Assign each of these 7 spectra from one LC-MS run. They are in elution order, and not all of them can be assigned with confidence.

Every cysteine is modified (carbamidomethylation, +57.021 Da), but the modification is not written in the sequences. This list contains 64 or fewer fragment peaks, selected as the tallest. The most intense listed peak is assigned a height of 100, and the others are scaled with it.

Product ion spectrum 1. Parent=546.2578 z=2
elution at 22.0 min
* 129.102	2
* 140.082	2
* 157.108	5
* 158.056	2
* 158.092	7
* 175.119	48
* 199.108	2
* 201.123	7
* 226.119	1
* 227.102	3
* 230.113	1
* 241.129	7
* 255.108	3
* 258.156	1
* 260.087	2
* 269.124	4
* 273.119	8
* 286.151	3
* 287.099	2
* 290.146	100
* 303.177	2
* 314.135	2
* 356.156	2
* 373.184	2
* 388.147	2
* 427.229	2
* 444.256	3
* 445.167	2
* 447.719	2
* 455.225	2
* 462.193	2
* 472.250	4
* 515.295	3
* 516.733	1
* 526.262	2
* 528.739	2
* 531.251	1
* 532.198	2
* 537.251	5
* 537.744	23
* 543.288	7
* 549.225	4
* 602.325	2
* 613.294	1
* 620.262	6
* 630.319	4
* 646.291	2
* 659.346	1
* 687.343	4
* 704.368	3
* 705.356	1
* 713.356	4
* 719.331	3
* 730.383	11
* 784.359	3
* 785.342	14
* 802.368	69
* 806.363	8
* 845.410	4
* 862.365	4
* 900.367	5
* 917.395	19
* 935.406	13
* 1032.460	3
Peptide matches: {"RESVASGDDR": 0.99}
Molecular formula: C41H70N16O19
Error: +0.7 ppm
Source protein: Microtubule-associated protein 1B (MAP1B, P46821)
Location: 990-999
Neutral mass: 1090.501 Da
Ions assigned:
y2: 290.146
b8: 802.368
y1: 175.119
precursor-NH3++: 537.744
b9: 917.395
b8-NH3: 785.342
y9: 935.406
y8: 806.363
y2-NH3: 273.119
b5: 543.288
y1-NH3: 158.092
y6: 620.262
y1-H2O: 157.108
precursor-H2O++: 537.251
b9-NH3: 900.367
b7: 687.343
b2-NH3: 269.124
b4: 472.250
b6: 630.319
y5: 549.225
b2: 286.151
b8-H2O: 784.359
a4: 444.256
y7: 719.331
a5: 515.295
b3: 373.184
b4-NH3: 455.225
b5-NH3: 526.262
b3-NH3: 356.156
y3-NH3: 388.147
y5-NH3: 532.198
y4-NH3: 445.167
y4: 462.193
a6: 602.325
internal SGD: 260.087
a7: 659.346
b6-NH3: 613.294
a2: 258.156

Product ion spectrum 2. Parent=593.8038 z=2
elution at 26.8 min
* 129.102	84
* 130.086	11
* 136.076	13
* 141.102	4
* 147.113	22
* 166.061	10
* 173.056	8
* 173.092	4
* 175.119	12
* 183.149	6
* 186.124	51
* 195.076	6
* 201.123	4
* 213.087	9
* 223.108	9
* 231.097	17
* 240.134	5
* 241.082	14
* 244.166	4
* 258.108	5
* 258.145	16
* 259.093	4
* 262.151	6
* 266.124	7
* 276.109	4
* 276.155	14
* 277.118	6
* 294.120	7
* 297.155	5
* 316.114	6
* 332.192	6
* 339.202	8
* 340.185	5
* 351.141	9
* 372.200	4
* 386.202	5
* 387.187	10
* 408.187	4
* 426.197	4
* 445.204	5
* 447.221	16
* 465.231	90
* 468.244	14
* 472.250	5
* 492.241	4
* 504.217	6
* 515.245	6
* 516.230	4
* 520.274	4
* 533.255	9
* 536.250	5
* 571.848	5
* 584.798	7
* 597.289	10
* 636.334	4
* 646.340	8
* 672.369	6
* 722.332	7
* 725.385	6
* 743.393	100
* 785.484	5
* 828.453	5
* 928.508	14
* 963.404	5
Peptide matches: {"EEGKPLQ[Deamidated]QEK": 0.50, "EEGKPLQQ[Deamidated]EK": 0.45}
Source protein: Neurofilament medium polypeptide (NEFM, P07197)
Location: 763-772
Neutral mass: 1185.593 Da
Ions assigned, taking the likeliest candidate:
y6: 743.393
y1-H2O: 129.102
y1: 147.113
a2: 231.097
y2-H2O: 258.145
b8-H2O++: 447.221
internal PLQ[Deamidated]Q: 468.244
y8: 928.508
b2-H2O: 241.082
y2: 276.155
y1-NH3: 130.086
internal PLQ[Deamidated]QE: 597.289
y3-NH3: 387.187
y4: 533.255
y5: 646.340
precursor-H2O++: 584.798
b3: 316.114
y4-H2O: 515.245
y6-H2O: 725.385
internal PLQ[Deamidated]: 340.185
y3-H2O: 386.202
b4-H2O: 426.197
y9-H2O++: 520.274
y4-NH3: 516.230
y6++: 372.200
b2: 259.093
b6-H2O: 636.334

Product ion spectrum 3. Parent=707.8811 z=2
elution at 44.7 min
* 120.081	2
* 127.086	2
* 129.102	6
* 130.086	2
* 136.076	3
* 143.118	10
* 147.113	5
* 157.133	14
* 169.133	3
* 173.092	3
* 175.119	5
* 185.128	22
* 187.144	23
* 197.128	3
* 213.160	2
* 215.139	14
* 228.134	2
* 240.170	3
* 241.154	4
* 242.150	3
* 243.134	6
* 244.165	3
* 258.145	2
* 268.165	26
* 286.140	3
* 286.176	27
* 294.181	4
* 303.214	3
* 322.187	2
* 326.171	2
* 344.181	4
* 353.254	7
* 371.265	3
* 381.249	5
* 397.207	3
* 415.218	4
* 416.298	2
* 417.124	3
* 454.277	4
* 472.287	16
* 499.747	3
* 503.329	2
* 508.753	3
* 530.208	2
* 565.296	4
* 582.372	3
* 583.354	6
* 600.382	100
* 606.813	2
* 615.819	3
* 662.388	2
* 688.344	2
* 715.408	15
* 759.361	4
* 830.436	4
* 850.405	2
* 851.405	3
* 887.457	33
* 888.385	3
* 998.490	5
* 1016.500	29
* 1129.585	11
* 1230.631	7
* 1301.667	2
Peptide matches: {"LATLEGDDPSLRK": 0.99}
Molecular formula: C60H103N17O22
Error: +0.9 ppm
Source protein: PH and SEC7 domain-containing protein 2 (PSD2, Q9BQI7)
Location: 733-745
Neutral mass: 1413.748 Da
Ions assigned:
y5: 600.382
y8: 887.457
y9: 1016.500
b3: 286.176
b3-H2O: 268.165
internal TL-CO: 187.144
b2: 185.128
y6: 715.408
internal TL: 215.139
a2: 157.133
y10: 1129.585
y11: 1230.631
internal LE: 243.134
y1-H2O: 129.102
y5-NH3: 583.354
y9-H2O: 998.490
b4-H2O: 381.249
y1: 147.113
internal TLE: 344.181
y7: 830.436
internal PSLR: 454.277
y10++: 565.296
internal ATLE: 415.218
internal AT: 173.092
y9-H2O++: 499.747
y5-H2O: 582.372
internal TL-H2O: 197.128
y2: 303.214
internal EGDD: 417.124
y9++: 508.753
y11++: 615.819
y12: 1301.667
y1-NH3: 130.086
internal TLE-H2O: 326.171
y4: 503.329
y3: 416.298
y11-H2O++: 606.813

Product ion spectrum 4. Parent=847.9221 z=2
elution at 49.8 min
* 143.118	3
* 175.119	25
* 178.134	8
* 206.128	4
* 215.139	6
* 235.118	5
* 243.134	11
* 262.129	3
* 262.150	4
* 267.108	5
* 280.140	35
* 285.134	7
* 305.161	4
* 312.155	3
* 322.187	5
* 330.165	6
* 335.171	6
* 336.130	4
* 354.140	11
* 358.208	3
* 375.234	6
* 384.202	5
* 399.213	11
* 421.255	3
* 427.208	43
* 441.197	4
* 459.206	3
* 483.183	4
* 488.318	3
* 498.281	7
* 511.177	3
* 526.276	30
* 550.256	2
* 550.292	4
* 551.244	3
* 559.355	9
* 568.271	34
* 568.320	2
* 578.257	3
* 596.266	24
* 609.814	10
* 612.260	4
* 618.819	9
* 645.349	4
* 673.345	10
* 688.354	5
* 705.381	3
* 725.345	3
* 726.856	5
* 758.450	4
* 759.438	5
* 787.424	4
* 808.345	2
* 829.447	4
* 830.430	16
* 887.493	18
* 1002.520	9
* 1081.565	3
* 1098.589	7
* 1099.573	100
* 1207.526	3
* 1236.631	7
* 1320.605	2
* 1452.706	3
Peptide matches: {"LESEHPDQ[Deamidated]AQAILSR": 0.60, "LESEHPDQAQ[Deamidated]AILSR": 0.40}
Source protein: Spectrin beta chain, non-erythrocytic 1 (SPTBN1, Q01082)
Location: 1022-1036
Neutral mass: 1693.830 Da
Ions assigned, taking the likeliest candidate:
y10: 1099.573
a5: 568.271
y1: 175.119
b5: 596.266
y8: 887.493
internal SEH: 354.140
b2: 243.134
y11-H2O++: 609.814
y11++: 618.819
y5: 559.355
y9: 1002.520
y11: 1236.631
a2: 215.139
y3: 375.234
b3: 330.165
internal HP: 235.118
internal EH: 267.108
y13++: 726.856
internal SEH-H2O: 336.130
y10++: 550.292
y7: 758.450
internal PDQ[Deamidated]AQA: 612.260
b4-H2O: 441.197
internal ESEH: 483.183
y2: 262.150
y4: 488.318
b11: 1207.526
y13: 1452.706
b5-H2O: 578.257
b4: 459.206
b3-H2O: 312.155
y10-H2O: 1081.565
y3-NH3: 358.208
b12: 1320.605
b7: 808.345

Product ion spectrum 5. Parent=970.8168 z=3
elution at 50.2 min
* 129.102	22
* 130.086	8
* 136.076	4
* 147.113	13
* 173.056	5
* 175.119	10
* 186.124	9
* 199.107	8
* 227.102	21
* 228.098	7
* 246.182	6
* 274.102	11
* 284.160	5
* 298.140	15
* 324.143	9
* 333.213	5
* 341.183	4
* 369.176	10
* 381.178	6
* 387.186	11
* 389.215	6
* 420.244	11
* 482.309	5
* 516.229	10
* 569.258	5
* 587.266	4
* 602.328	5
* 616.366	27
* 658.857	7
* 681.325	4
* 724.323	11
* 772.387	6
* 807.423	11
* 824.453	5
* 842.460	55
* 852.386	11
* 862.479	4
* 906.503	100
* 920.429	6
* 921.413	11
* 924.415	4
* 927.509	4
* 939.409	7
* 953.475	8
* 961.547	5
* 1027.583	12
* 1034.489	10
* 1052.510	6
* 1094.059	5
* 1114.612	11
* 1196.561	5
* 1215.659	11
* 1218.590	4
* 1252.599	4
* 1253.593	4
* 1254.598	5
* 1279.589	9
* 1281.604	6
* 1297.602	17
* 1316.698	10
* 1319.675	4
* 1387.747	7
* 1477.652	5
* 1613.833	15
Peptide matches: {"[Carbamyl]-ETLEAHGASISGTPEATTSGKPEPVSSVK": 0.99}
Molecular formula: C122H200N34O48
Error: +1.1 ppm
Source protein: G protein-regulated inducer of neurite outgrowth 1 (GPRIN1, Q7Z2K8)
Location: 108-136
Neutral mass: 2909.429 Da
Ions assigned:
y8: 842.460
y6: 616.366
y1-H2O: 129.102
internal PE: 227.102
b13: 1297.602
internal PEA: 298.140
y16: 1613.833
y1: 147.113
y10: 1027.583
b8: 852.386
y11: 1114.612
y16++: 807.423
b6: 724.323
b2: 274.102
y12: 1215.659
y4: 420.244
b3: 387.186
b9-H2O: 921.413
b3-H2O: 369.176
b4: 516.229
b10-H2O: 1034.489
y13: 1316.698
b13-H2O: 1279.589
internal GK: 186.124
y1-NH3: 130.086
internal TP: 199.107
b9: 939.409
y14: 1387.747
y13++: 658.857
b10: 1052.510
y2: 246.182
internal PVS: 284.160
y8-H2O: 824.453
b12: 1196.561
y3: 333.213
b1: 173.056
y23++: 1094.059
b5-H2O: 569.258
b5: 587.266

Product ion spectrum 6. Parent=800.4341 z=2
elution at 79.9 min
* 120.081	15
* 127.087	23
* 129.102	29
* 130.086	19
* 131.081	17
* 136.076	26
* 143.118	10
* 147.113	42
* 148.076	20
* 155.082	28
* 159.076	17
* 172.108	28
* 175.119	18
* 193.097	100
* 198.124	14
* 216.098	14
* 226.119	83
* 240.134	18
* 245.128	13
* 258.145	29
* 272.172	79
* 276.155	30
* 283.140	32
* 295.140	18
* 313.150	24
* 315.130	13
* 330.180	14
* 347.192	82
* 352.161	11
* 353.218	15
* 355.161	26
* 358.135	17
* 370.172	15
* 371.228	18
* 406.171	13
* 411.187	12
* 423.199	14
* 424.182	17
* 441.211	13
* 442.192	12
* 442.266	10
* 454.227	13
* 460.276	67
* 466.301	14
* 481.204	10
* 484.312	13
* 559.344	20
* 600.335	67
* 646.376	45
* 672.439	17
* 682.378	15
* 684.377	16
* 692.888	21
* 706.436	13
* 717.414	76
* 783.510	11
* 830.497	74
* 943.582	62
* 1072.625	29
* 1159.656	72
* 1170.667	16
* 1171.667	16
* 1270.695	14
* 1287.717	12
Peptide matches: {"SAGPQSQ[Deamidated]LLASVIAEK": 0.99}
Molecular formula: C69H118N18O25
Error: +1.3 ppm
Source protein: Beta-adducin (ADD2, P35612)
Location: 512-527
Neutral mass: 1598.854 Da
Ions assigned:
internal PQ: 226.119
y3: 347.192
y7: 717.414
y8: 830.497
y11: 1159.656
y4: 460.276
y9: 943.582
y6: 646.376
y1: 147.113
internal GPQ: 283.140
y2: 276.155
y2-H2O: 258.145
y1-H2O: 129.102
y10: 1072.625
internal GP: 155.082
b4: 313.150
internal GP-CO: 127.087
y13++: 692.888
y5: 559.344
y1-NH3: 130.086
internal LASV: 371.228
b4-H2O: 295.140
b2: 159.076
a2: 131.081
b5-NH3: 424.182
y13-NH3++: 684.377
internal GPQS: 370.172
b5-H2O: 423.199
internal PQ-CO: 198.124
y12-NH3: 1270.695
b3: 216.098
b5: 441.211
internal PQSQ[Deamidated]: 442.192
y12: 1287.717
y4-H2O: 442.266

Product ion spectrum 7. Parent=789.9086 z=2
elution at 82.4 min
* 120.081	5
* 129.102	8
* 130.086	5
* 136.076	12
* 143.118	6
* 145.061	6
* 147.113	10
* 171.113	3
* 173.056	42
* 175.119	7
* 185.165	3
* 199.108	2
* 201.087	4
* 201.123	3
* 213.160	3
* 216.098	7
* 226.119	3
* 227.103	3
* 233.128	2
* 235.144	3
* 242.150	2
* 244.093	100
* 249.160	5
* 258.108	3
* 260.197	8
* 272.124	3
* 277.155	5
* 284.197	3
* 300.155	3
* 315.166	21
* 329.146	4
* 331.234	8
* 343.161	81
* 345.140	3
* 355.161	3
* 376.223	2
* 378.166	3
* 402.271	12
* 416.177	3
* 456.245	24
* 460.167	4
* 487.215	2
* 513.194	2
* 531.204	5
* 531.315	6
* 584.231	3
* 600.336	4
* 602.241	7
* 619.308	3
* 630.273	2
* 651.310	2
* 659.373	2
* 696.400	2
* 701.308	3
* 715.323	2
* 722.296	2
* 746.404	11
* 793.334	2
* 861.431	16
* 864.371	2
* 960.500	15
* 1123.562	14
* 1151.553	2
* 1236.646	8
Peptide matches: {"[Carbamyl]-EAVLYVDSQEAALK": 0.99}
Molecular formula: C69H111N17O25
Error: +5.7 ppm
Source protein: Ketimine reductase mu-crystallin (CRYM, Q14894)
Location: 243-256
Neutral mass: 1577.803 Da
Ions assigned:
b2: 244.093
b3: 343.161
b1: 173.056
b4: 456.245
a3: 315.166
y8: 861.431
y9: 960.500
y10: 1123.562
y4: 402.271
immonium Y: 136.076
y7: 746.404
y1: 147.113
y11: 1236.646
y3: 331.234
y2: 260.197
y1-H2O: 129.102
a2: 216.098
internal AV-CO: 143.118
a1: 145.061
y5: 531.315
internal LY-CO: 249.160
y1-NH3: 130.086
internal LY: 277.155
internal DSQE: 460.167
internal EA: 201.087
internal QEA: 329.146
internal SQEA: 416.177
internal AV: 171.113
internal VL: 213.160
b5: 619.308
internal YVD: 378.166
internal AVL: 284.197
internal SQE: 345.140
internal VL-CO: 185.165
internal QE: 258.108
internal EAA: 272.124
y6: 659.373
internal VLY: 376.223

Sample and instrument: Sample: Homo sapiens. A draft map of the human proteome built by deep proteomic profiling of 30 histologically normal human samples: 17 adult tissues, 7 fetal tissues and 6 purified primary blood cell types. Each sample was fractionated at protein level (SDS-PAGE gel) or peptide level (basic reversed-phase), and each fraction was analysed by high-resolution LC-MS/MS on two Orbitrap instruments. Digestion protease: trypsin. Precursors were fragmented using HCD.